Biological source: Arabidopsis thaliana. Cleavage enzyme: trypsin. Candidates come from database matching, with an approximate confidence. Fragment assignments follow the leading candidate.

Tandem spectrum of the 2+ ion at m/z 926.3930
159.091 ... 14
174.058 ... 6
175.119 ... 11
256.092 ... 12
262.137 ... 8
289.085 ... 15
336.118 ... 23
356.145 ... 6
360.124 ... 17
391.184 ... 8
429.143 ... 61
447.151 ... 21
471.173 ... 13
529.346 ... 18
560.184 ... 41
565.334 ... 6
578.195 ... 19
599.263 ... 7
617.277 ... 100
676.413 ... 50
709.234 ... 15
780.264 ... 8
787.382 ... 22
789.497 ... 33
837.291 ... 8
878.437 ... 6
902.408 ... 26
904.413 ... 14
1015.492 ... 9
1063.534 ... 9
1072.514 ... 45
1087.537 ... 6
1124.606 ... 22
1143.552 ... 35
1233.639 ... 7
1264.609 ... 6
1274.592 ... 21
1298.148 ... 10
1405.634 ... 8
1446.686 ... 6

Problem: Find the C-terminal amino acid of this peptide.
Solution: Lysine, K.

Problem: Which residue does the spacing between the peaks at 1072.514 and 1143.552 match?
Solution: The residue mass of alanine (A) is 71.037, which matches the gap of 71.038.

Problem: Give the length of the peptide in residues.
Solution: Peptide length = 17 residues.

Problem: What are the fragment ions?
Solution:
174.058 b1
262.137 y2
289.085 b2
356.145 internal-PEE
360.124 b3
391.184 y3
429.143 b4-H2O
447.151 b4
471.173 internal-PEED
560.184 b5-H2O
578.195 b5
599.263 y5-H2O
617.277 y5
709.234 b6
780.264 b7
787.382 y7
837.291 b8
902.408 y8
1015.492 y9
1072.514 y10
1143.552 y11
1274.592 y12
1405.634 y13

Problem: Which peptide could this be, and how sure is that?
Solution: [Acetyl]-MDASMMAGLDGLPEEDK
Confidence: 99%

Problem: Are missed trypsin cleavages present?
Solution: None were missed.

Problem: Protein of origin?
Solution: Mitochondrial import inner membrane translocase subunit TIM9 (TIM9, Q9XGX9), residues 1 to 17.

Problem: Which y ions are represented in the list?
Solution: y2, y3, y5, y7, y8, y9, y10, y11, y12 and y13.